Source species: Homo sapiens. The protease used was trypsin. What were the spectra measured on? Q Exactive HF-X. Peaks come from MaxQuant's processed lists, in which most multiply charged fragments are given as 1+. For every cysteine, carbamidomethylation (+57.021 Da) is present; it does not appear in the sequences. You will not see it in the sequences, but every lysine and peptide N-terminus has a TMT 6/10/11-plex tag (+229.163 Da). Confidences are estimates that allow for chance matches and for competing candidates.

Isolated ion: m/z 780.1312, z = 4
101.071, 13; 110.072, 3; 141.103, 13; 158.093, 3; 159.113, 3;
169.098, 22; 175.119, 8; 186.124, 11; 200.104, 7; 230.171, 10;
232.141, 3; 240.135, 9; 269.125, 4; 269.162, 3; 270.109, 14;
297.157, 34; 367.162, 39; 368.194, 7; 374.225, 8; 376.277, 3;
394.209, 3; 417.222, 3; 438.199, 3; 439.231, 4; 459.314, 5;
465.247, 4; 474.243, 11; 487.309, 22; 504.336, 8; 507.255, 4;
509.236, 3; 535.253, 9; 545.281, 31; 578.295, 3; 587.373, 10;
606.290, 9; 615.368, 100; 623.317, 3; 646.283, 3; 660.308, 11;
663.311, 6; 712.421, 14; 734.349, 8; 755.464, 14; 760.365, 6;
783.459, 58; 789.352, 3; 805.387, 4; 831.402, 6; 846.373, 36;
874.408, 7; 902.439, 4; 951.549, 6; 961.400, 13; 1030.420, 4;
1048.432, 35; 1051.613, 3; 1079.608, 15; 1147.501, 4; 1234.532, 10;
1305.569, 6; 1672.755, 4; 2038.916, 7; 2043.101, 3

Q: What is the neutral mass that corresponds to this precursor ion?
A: 3116.496 Da, found by subtracting 1.00728 from the m/z and multiplying the difference by 4.

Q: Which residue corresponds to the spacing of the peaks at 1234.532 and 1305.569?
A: The gap amounts to 71.037; the matching residue is alanine (A) at residue mass 71.037.

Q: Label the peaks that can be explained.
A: 615.37 b4, 783.46 b6, 367.16 internal-PPGD, 846.37 y10, 1048.43 y12, 297.16 internal-QPA, 545.28 y7, 487.31 b3, 169.10 internal-PA, 1079.61 b9, 270.11 internal-PGD, 755.46 a6, 712.42 b5, 141.10 internal-PA-CO, 101.07 Imm-Q, 961.40 y11, 474.24 y6, 660.31 y8, 1234.53 y14, 587.37 a4, 230.17 whole tag, 535.25 internal-PPGDPA, 240.14 internal-APA, 175.12 y1, 374.23 b2, 368.19 internal-APAQ, 2038.92 y23, 200.10 internal-AQ, 951.55 b8, 1305.57 y15, 459.31 a3, 1147.50 y13, 1672.76 y19, 465.25 internal-PAPAQ, 1030.42 y12-H2O, 439.23 internal-PAAQA, 417.22 y5, 438.20 internal-PGDPA, 232.14 y2, 509.24 internal-PGDPAA, 789.35 y9, 1051.61 a9, 394.21 internal-QPAP, 158.09 y1-NH3

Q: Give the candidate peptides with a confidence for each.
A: GSLQPAPAQPPGDPAAQASVSN(deam)GEDAGGGAGR
Confidence: secure

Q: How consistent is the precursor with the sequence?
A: Compared with the calculated m/z (780.1313), the error amounts to -0.2 ppm.